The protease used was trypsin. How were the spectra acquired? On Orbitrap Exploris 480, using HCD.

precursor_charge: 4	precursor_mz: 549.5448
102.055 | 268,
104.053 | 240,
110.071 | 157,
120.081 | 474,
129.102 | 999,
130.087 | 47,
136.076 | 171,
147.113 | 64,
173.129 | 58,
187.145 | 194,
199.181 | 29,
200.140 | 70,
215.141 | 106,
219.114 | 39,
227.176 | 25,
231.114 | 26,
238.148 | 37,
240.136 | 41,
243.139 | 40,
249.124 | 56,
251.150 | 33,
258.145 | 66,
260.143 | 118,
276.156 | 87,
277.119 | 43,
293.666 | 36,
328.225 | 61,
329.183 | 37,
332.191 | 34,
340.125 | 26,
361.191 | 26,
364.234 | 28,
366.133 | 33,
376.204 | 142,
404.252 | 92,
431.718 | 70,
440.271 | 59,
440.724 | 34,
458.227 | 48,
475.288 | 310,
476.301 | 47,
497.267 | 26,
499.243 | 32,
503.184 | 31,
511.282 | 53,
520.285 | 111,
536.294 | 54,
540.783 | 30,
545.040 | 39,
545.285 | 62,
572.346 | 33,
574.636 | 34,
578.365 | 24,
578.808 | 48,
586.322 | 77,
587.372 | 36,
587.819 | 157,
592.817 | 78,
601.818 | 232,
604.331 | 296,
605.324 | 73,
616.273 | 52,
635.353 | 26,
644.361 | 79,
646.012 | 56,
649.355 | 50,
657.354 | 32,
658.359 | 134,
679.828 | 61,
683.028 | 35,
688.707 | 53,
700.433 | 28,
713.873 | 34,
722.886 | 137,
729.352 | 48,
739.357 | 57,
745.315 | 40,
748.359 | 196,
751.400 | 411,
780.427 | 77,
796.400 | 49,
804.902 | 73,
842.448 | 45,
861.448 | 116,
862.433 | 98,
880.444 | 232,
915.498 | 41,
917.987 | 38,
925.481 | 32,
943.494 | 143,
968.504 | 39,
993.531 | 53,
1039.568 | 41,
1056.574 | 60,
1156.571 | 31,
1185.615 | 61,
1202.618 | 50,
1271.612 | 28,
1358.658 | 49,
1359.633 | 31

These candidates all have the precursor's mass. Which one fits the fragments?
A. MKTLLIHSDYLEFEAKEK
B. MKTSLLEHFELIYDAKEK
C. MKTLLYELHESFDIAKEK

MKTLLIHSDYLEFEAKEK (A).

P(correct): 99%
Interpreted peaks: E immonium at 102.055 | M immonium at 104.053 | H immonium at 110.071 | F immonium at 120.081 | y(1)-H2O at 129.102 | y(1)-NH3 at 130.087 | Y immonium at 136.076 | y(1) at 147.113 | TL-CO internal at 187.145 | LL-CO internal at 199.181 | AK internal at 200.140 | TL internal at 215.141 | LL internal at 227.176 | y(4)^2+ at 238.148 | EF-CO internal at 249.124 | IH internal at 251.150 | y(2)-H2O at 258.145 | b(2) at 260.143 | y(2) at 276.156 | EF internal at 277.119 | y(5)-H2O^2+ at 293.666 | TLL internal at 328.225 | EAK internal at 329.183 | HSD internal at 340.125 | b(3) at 361.191 | LIH internal at 364.234 | SDY internal at 366.133 | y(6)^2+ at 376.204 | y(3) at 404.252 | y(7)-H2O^2+ at 431.718 | y(7)^2+ at 440.724 | EAKE internal at 458.227 | y(4) at 475.288 | y(8)^2+ at 497.267 | y(12)^3+ at 499.243 | b(9)-H2O^2+ at 511.282 | b(9)^2+ at 520.285 | precursor-H2O^4+ at 545.040 | precursor-NH3^4+ at 545.285 | y(14)^3+ at 574.636 | y(9)^2+ at 578.808 | y(5)-H2O at 586.322 | b(10)-H2O^2+ at 592.817 | b(10)^2+ at 601.818 | y(5) at 604.331 | y(16)^3+ at 646.012 | b(11)-H2O^2+ at 649.355 | b(11)^2+ at 658.359 | y(11)^2+ at 679.828 | y(17)^3+ at 688.707 | b(12)-H2O^2+ at 713.873 | b(12)^2+ at 722.886 | y(12)-H2O^2+ at 739.357 | y(12)^2+ at 748.359 | y(6) at 751.400 | y(13)^2+ at 804.902 | y(14)^2+ at 861.448 | y(7)-H2O at 862.433 | y(7) at 880.444 | y(15)^2+ at 917.987 | y(16)^2+ at 968.504 | y(8) at 993.531 | b(9) at 1039.568 | b(10)-NH3 at 1185.615 | b(10) at 1202.618 | y(10) at 1271.612 | y(11) at 1358.658